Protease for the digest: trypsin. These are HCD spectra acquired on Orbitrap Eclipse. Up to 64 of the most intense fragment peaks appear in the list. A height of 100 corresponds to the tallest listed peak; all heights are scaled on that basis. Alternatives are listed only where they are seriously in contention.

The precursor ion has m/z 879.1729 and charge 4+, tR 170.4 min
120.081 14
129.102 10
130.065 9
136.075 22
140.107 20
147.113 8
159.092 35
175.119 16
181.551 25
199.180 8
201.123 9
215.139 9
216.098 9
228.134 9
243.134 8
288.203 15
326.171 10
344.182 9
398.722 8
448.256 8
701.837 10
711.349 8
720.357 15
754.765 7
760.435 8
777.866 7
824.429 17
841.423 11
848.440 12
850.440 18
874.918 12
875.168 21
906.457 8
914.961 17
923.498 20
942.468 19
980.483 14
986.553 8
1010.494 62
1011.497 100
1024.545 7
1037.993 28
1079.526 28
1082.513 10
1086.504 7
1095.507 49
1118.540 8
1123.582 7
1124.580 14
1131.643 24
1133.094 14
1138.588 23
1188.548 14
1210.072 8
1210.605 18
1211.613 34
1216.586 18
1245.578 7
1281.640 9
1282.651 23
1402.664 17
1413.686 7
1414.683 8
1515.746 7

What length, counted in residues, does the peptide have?
It has 27 residues.

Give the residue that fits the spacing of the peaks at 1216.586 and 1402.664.
For a gap of 186.078, the match is tryptophan (W), with residue mass 186.079.

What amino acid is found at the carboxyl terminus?
Arginine, i.e. R.

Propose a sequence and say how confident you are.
{"YPIEHGIITNWDDMEK[Propionyl]IWHHTFYNELR": "good, 90%"}

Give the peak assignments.
Imm-F: 120.081
Imm-Y: 136.075
Imm-W: 159.092
y1: 175.119
internal IT: 215.139
internal TN: 216.098
internal IE: 243.134
y2: 288.203
y10²⁺: 701.837
b12-H2O²⁺: 711.349
b12²⁺: 720.357
b13²⁺: 777.866
y6: 841.423
y12²⁺: 850.440
prec-NH3⁴⁺: 874.918
prec-NH3⁴⁺ isotope: 875.168
y13²⁺: 914.961
b8: 923.498
y7: 942.468
y14²⁺: 980.483
b9: 1024.545
y15²⁺: 1037.993
y8: 1079.526
y16-H2O²⁺: 1086.504
y16²⁺: 1095.507
b10: 1138.588
y17²⁺: 1188.548
y9: 1216.586
y18²⁺: 1245.578
y10: 1402.664
y11: 1515.746